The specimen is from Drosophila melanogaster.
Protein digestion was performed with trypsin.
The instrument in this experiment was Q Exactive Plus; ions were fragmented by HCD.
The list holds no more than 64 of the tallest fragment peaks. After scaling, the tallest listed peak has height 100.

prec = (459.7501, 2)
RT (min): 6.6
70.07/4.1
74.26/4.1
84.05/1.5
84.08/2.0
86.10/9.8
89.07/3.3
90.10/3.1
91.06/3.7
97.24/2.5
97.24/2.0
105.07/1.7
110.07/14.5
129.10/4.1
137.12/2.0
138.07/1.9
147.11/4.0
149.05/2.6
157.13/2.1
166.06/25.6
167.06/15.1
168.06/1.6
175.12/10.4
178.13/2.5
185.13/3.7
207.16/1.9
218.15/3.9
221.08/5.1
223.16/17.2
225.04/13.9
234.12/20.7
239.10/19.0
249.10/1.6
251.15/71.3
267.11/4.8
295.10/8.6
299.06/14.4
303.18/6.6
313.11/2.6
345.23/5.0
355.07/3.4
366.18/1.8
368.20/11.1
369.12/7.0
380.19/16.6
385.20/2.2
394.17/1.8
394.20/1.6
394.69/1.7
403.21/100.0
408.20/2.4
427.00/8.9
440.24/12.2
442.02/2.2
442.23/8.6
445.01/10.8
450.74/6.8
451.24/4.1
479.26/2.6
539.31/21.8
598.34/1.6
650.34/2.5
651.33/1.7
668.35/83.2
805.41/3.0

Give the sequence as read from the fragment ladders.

Given a precursor m/z of 459.7501 and a charge of 2+, the neutral mass equals 917.486 Da.

y ladder, starting at 19.018 for water plus a proton, read from the C-terminus:
y1 175.12: +156.10 = R
y2 303.18: +128.06 = Q
y3 440.24: +137.06 = H
y4 539.31: +99.07 = V
y5 668.35: +129.04 = E
y6 805.41: +137.06 = H
Intact peptide (MH+) less the final y ion: 113.08 = L/I

b ions: N-terminus first, starting mass one proton (1.007):
b2 251.15: +250.14 = tentatively H + L/I, order unknown
b3 380.19: +129.04 = E
b4 479.26: +99.07 = V
Step from the final b ion to the whole peptide (MH+ - H2O): 421.22 = an unread stretch

Peptide match LHEVHQR; calc. mass 917.483 Da. Caveat: nothing in these steps tells L from I.

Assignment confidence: 99%
Fragment matches: 84.05 (immonium E-18) | 86.10 (immonium L/I) | 110.07 (immonium H) | 175.12 (y1) | 223.16 (a2) | 249.10 (internal-HE-18) | 251.15 (b2) | 267.11 (internal-HE) | 303.18 (y2) | 366.18 (internal-HEV) | 380.19 (b3) | 394.20 (y6-18(2+)) | 394.69 (y6-17(2+)) | 403.21 (y6(2+)) | 440.24 (y3) | 450.74 (parent-18(2+)) | 451.24 (parent-17(2+)) | 479.26 (b4) | 539.31 (y4) | 650.34 (y5-18) | 651.33 (y5-17) | 668.35 (y5) | 805.41 (y6)